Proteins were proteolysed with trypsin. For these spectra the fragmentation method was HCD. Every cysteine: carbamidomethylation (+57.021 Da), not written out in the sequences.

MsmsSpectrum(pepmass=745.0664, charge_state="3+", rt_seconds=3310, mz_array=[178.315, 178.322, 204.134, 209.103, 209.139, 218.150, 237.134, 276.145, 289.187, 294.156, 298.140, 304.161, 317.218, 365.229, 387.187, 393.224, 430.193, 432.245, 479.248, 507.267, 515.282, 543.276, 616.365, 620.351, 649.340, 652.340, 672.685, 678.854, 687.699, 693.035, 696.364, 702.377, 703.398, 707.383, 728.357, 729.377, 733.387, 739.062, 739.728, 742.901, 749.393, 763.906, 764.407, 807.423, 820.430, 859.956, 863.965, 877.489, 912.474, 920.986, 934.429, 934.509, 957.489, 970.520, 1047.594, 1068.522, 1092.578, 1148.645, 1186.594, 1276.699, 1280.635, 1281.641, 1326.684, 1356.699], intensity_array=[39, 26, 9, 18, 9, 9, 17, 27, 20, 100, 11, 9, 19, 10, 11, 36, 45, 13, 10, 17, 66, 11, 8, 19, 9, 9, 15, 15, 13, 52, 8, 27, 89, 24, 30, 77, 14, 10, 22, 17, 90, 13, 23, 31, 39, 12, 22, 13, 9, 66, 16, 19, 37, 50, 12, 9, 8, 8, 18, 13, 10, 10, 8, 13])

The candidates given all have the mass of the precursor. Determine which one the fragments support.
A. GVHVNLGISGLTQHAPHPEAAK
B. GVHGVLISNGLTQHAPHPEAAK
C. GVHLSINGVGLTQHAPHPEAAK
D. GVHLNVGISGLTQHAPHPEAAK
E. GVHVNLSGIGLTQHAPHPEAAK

Select E (GVHVNLSGIGLTQHAPHPEAAK). Match counts for b and y ions: 28 for A, 22 for B, 22 for C, 24 for D and 30 for E.

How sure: 99%
Marked peaks:
m/z 218.15: y_2+
m/z 289.19: y_3+
m/z 515.28: y_5+
m/z 652.34: y_6+
m/z 749.39: y_7+
m/z 820.43: y_8+
m/z 957.49: y_9+
m/z 479.25: y_9++
m/z 543.28: y_10++
m/z 1186.59: y_11+
m/z 1356.70: y_13+
m/z 678.85: y_13++
m/z 763.91: y_15++
m/z 807.42: y_16++
m/z 863.97: y_17++
m/z 920.99: y_18++
m/z 970.52: y_19++
m/z 693.04: y_20+++
m/z 294.16: b_3+
m/z 393.22: b_4+
m/z 507.27: b_5+
m/z 620.35: b_6+
m/z 707.38: b_7+
m/z 764.41: b_8+
m/z 877.49: b_9+
m/z 934.51: b_10+
m/z 1047.59: b_11+
m/z 1148.65: b_12+
m/z 1276.70: b_13+
m/z 742.90: b_15++
m/z 859.96: b_17++
m/z 1068.52: y_10-NH3+
m/z 912.47: y_18-NH3++
m/z 276.15: b_3-H2O+
m/z 365.23: a_4+
m/z 739.06: prec-H2O+++
m/z 209.10: int HA
m/z 209.14: int VH-CO
m/z 237.13: int VH
m/z 298.14: int PEA